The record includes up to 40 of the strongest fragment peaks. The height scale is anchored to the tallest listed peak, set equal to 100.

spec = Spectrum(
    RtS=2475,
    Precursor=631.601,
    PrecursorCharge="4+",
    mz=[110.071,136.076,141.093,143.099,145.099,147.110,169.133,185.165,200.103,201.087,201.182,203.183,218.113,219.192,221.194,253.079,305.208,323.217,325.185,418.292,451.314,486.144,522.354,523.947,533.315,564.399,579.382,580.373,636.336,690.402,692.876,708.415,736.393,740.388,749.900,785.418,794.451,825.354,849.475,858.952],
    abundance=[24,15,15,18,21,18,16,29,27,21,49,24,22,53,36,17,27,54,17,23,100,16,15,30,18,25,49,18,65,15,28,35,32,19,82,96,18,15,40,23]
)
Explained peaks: y1 = 451.314, y2 = 522.354, b5++ = 636.336, y4-H2O = 690.402, b6++ = 692.876, y4 = 708.415, b7++ = 749.900, b8++ = 785.418, b9++ = 858.952
Sequence: [iTRAQ8plex]-K[iTRAQ8plex]C[Carbamidomethyl]MENINAFVEGAK[iTRAQ8plex], 99%
Mods: an iTRAQ 8-plex tag on the N-terminus, an iTRAQ 8-plex tag on K1, carbamidomethylation on C2 and an iTRAQ 8-plex tag on K14 | Formula: C89[13C]21H183N28[15N]3O31S2 | Calculated monoisotopic mass: 2522.3753 Da | Backbone bonds with an ion: 8 of 13 | From protein: Transgelin (C7M84_013682, A0A423U9T8) | Protein's organism: Penaeus vannamei | Specificity: one end was not made by the enzyme | Residues the ladder does not order: K1-N5, E11-G12

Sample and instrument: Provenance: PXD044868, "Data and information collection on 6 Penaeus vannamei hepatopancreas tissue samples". The analysed material came from Penaeus vannamei. Recorded for this sample: material: hepatopancreas; treatment: white spot syndrome virus infection; time: 12 h post infection. Digested with trypsin. Which instrument? Q Exactive HF.